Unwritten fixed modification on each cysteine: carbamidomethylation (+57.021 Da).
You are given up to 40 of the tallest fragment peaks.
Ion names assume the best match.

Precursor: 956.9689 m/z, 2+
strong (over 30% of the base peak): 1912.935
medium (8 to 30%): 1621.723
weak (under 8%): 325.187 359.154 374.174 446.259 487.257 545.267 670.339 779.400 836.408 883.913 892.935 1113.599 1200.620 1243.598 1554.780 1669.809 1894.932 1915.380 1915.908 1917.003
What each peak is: 446.259: y4; 1243.598: y11; 1554.780: y14 +PLT; 1669.809: y15 +D; 892.935: y16++ +D; 359.154: b3 +KDD; 670.339: b6 +PLT; 883.913: b16++; 1912.935: parent
Leading candidate: KDDPLTNLNTAFDVAEK, carrying a sodium ion in place of a proton (+21.982 Da) at an undetermined site
How sure: 40%
Neutral mass: 1911.923 Da

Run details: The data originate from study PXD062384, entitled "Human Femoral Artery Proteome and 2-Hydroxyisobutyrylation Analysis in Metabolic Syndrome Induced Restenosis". Source organism: Homo sapiens. The sample was digested using trypsin. The instrument was timsTOF Pro. Charge deconvolution was applied to those fragments whose charge was readable.